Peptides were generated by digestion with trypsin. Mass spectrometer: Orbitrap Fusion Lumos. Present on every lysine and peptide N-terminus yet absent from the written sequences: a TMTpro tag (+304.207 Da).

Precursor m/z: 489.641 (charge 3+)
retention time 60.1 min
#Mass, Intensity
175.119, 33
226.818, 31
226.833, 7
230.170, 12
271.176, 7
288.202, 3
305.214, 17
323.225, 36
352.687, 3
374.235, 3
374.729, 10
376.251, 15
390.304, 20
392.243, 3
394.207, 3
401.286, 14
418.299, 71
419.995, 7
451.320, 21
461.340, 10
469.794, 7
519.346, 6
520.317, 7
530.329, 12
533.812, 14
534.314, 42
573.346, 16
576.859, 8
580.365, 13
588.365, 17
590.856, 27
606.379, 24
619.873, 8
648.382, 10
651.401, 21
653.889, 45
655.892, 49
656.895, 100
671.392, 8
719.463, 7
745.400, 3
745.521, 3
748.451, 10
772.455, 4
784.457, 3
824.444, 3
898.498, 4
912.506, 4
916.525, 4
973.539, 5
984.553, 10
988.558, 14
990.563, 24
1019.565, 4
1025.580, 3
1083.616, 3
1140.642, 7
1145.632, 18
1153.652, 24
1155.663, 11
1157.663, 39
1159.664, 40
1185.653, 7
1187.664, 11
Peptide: ITSIPAEK (very high, 99%)
Mods: only the fixed ones
Formula: C54[13C]14H117N11[15N]4O19
Calculated mass: 1465.9001 Da
Share of listed intensity explained: 23%
Bonds covered: 7 of 7
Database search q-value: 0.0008
Peaks accounted for:
305.214 intact tag
374.729 y(4)++
390.304 a(1)
418.299 b(1)
451.320 y(1)
519.346 b(2)
580.365 y(2)
588.365 b(3)-H2O
606.379 b(3)
651.401 y(3)
719.463 b(4)
748.451 y(4)